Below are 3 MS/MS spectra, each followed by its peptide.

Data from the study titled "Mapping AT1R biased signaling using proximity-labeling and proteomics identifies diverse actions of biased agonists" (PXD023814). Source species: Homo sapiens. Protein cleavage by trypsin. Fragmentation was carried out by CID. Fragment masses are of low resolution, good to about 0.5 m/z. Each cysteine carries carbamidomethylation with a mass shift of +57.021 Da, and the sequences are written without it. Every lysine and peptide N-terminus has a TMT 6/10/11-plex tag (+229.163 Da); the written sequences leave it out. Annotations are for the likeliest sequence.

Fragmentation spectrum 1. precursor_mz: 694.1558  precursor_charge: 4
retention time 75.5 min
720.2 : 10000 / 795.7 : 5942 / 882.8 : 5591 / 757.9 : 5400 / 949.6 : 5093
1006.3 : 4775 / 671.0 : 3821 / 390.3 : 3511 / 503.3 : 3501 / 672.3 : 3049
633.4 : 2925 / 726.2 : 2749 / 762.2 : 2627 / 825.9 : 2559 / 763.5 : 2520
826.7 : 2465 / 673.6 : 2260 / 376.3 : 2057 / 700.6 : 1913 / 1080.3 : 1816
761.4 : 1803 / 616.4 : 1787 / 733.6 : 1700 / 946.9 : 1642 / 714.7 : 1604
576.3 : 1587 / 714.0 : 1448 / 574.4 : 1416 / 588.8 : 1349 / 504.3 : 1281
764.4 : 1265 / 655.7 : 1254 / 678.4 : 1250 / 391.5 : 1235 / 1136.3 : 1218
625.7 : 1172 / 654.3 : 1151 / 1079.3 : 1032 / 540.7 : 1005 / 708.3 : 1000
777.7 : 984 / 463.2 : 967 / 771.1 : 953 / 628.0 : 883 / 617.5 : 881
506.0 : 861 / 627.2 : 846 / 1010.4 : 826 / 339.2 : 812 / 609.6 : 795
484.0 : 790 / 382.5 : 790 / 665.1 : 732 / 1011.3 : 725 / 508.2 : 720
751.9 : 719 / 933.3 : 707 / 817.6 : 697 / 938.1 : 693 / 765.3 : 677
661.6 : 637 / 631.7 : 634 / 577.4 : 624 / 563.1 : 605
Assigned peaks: 376.3 y1 +K, 463.2 y2 +S, 576.3 y3 +I, 484.0 y7++, 540.7 y8++ +L, 726.2 y11++ +AYH, 761.4 y12++ +A, 508.2 y12+++, 825.9 y13++ +E, 882.8 y14++ +I, 946.9 y15++ +Q, 631.7 y15+++, 672.3 b4, 933.3 b15++, 949.6 y7-NH3, 577.4 y3 isotope
First choice: DILTPIQIEAAYHLGPHVISK
Estimated probability: 99%
Elemental formula: C123[13C]8H211N29[15N]2O34

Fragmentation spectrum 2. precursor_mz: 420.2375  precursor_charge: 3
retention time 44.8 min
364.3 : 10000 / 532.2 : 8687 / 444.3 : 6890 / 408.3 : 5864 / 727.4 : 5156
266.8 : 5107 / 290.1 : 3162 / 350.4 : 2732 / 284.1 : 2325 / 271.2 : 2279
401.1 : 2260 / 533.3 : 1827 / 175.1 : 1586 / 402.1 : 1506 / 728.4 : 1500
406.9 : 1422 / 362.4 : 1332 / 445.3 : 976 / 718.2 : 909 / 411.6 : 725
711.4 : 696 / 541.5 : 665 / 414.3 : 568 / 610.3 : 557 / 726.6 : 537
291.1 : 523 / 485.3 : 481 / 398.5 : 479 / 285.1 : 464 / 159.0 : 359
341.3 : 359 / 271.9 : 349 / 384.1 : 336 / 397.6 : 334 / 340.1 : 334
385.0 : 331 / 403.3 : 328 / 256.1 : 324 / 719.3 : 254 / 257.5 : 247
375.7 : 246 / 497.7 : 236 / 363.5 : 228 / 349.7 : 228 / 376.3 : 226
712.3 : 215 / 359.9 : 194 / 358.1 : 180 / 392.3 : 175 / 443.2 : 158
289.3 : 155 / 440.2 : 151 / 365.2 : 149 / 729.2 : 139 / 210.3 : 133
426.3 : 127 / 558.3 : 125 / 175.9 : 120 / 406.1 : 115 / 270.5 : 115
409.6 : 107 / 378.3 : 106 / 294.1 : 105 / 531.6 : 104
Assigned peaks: 175.1 y1 +R, 290.1 y2 +D, 532.2 y4 +LE, 266.8 y4++, 718.2 y5 +W, 408.3 y6++ +P, 444.3 b2 +TI, 541.5 b3 +P, 271.2 b3++, 727.4 b4 +W, 364.3 b4++, 485.3 b6++ +LE, 401.1 y3-H2O, 445.3 b2 isotope, 533.3 y4 isotope, 719.3 y5 isotope, 728.4 b4 isotope
First choice: TIPWLEDR
Estimated probability: 99%
Elemental formula: C55[13C]4H92N13[15N]O16

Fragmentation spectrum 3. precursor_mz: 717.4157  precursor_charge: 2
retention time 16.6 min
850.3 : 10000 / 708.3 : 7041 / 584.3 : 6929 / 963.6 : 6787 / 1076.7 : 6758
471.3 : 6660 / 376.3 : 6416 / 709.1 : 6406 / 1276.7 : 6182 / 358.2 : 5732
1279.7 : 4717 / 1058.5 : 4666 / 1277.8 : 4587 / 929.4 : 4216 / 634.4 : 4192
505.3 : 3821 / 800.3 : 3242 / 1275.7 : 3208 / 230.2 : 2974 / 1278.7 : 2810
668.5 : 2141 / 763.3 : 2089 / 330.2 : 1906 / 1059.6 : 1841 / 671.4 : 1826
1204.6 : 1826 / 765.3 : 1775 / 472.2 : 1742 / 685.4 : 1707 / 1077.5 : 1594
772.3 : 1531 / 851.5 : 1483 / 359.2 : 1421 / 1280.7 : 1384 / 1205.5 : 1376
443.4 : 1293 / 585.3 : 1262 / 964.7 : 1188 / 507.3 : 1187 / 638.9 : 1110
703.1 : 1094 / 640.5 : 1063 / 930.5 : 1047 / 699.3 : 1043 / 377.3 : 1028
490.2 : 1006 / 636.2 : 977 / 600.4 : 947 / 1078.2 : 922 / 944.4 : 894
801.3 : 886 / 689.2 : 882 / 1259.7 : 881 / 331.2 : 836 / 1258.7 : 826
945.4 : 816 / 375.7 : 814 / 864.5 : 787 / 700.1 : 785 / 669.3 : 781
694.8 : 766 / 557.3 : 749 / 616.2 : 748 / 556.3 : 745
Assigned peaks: 376.3 y1 +K, 505.3 y2 +E, 634.4 y3 +E, 763.3 y4 +E, 850.3 y5 +S, 963.6 y6 +L, 1076.7 y7 +L, 358.2 b1 +Q, 471.3 b2 +L, 584.3 b3 +L, 671.4 b4 +S, 800.3 b5 +E, 929.4 b6 +E, 1058.5 b7 +E, 616.2 y3-H2O, 330.2 a1, 443.4 a2, 556.3 a3, 708.3 prec-H2O++, 377.3 y1 isotope, 472.2 b2 isotope, 585.3 b3 isotope, 801.3 b5 isotope, 930.5 b6 isotope, 964.7 y6 isotope, 1077.5 y7 isotope
First choice: QLLSEEEK
Estimated probability: 99%
Elemental formula: C57[13C]8H110N12[15N]2O21